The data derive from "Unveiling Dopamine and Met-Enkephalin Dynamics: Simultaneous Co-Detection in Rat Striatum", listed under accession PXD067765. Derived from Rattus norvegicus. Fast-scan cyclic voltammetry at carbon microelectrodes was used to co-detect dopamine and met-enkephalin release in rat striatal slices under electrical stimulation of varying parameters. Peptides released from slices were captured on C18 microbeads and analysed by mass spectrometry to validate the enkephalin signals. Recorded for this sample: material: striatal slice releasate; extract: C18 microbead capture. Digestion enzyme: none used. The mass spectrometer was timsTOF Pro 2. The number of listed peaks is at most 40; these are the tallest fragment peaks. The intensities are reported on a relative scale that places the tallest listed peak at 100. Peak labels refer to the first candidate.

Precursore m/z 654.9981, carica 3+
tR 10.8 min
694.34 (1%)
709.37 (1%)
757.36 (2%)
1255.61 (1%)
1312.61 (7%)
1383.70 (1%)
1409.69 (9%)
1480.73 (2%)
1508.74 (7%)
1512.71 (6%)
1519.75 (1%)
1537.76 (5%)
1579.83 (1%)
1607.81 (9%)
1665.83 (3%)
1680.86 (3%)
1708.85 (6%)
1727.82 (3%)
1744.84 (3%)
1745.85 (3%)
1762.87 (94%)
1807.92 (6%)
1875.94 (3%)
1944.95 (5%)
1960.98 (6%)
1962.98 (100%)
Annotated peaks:
- 1962.98: prec
- 1762.87: y15
- 1807.92: b16
- 1708.85: b15
- 1537.76: y13
- 1665.83: y14
- 1745.85: y15-NH3
- 1680.86: a15
- 1875.94: y16
- 1744.84: y15-H2O
- 694.34: y6
- 1519.75: y13-H2O
Proposed sequence: SLPQKSQRTQDENPVVH
Confidence in the match: 0.99
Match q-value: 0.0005